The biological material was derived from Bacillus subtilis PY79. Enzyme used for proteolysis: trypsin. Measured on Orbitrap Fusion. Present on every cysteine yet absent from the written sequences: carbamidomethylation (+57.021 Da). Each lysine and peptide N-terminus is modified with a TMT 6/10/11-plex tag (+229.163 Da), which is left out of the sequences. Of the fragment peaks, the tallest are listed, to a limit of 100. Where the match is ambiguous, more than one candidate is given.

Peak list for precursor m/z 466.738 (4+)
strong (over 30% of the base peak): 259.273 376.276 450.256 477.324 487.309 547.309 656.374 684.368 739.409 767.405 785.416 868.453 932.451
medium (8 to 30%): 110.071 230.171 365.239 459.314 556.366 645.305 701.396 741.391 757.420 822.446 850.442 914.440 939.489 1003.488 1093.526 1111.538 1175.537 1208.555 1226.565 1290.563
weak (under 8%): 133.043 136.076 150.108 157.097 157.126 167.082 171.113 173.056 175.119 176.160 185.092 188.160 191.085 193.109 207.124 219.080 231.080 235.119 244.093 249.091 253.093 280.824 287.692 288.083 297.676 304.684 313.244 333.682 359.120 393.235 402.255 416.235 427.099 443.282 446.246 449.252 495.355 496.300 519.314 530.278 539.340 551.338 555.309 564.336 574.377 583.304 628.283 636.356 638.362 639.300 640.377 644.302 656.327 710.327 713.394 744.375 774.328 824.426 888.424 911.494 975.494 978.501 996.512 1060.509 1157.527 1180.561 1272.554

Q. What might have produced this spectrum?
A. YGPHTM[Oxidation]AGDDPTK
ID confidence: 0.99

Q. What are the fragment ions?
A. 110.071 (immonium H) | 136.076 (immonium Y) | 173.056 (int. GD) | 191.085 (int. M[Oxidation]A-CO) | 207.124 (int. PH-CO) | 219.080 (int. M[Oxidation]A) | 230.171 (cleaved tag) | 231.080 (int. TM[Oxidation]-H2O) | 235.119 (int. PH) | 244.093 (int. AGD) | 249.091 (int. TM[Oxidation]) | 287.692 (y3^2) | 288.083 (int. GDD) | 333.682 (b4-H2O^2) | 359.120 (int. AGDD) | 365.239 (a1) | 376.276 (y1) | 393.235 (b1) | 450.256 (b2) | 459.314 (y2-H2O) | 477.324 (y2) | 519.314 (a3) | 547.309 (b3) | 556.366 (y3-H2O) | 574.377 (y3) | 656.374 (a4) | 684.368 (b4) | 757.420 (a5) | 767.405 (b5-H2O) | 785.416 (b5) | 868.453 (b6-CH4SO) | 914.440 (b6-H2O) | 932.451 (b6) | 939.489 (b7-CH4SO) | 975.494 (a7) | 996.512 (b8-CH4SO) | 1003.488 (b7) | 1060.509 (b8) | 1111.538 (b9-CH4SO) | 1157.527 (b9-H2O) | 1175.537 (b9) | 1226.565 (b10-CH4SO) | 1272.554 (b10-H2O) | 1290.563 (b10)
Probably mixed in: DANDVCAHIR, charge 3, m/z 467.24; its peaks: 175.119 (y1) | 416.235 (b2) | 496.300 (y4) | 530.278 (b3) | 645.305 (b4) | 656.327 (y5) | 744.375 (b5)